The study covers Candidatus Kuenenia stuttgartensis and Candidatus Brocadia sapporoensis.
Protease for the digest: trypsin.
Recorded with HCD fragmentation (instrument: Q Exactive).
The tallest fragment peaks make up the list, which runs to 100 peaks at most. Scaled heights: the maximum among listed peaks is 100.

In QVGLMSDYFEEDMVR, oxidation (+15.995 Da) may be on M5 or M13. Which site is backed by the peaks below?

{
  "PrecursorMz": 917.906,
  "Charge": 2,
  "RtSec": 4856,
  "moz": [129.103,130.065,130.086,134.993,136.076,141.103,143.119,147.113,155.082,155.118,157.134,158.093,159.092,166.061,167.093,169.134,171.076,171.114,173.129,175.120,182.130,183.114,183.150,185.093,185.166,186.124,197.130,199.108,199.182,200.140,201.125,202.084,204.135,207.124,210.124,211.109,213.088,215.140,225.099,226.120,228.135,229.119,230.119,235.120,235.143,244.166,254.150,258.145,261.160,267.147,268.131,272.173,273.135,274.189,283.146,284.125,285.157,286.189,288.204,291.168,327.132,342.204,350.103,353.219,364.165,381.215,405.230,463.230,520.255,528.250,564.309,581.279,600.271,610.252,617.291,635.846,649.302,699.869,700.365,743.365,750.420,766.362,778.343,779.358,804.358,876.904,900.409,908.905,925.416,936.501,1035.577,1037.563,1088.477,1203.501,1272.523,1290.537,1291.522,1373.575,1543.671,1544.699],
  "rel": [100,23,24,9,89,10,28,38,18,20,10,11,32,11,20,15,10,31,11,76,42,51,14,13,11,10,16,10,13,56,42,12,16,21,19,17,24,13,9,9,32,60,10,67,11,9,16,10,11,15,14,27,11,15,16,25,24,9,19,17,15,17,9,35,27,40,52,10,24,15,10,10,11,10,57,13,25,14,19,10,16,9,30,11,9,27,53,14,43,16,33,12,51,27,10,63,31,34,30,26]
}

Site: M5. Peptide: QVGLM(ox)SDYFEEDMVR. The modification must be on M5, not on M13, to fit y3 at 405.230, y8 at 1088.477 and y10 at 1290.537.

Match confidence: near certain
Assigned peaks:
136.076  immonium Y
175.120  y1
1290.537  y10
200.140  a2
405.230  y3
1088.477  y8
925.416  y7
381.215  b4-NH3
1373.575  y11-CH4SO
228.135  b2
778.343  y6
1203.501  y9
649.302  y5
520.255  y4
285.157  b3
210.124  b2-H2O
211.109  b2-NH3
528.250  b5-NH3
267.147  b3-H2O
274.189  y2
268.131  b3-NH3
908.905  p-H2O²⁺
158.093  y1-NH3
1272.523  y10-H2O
350.103  internal M(ox)SD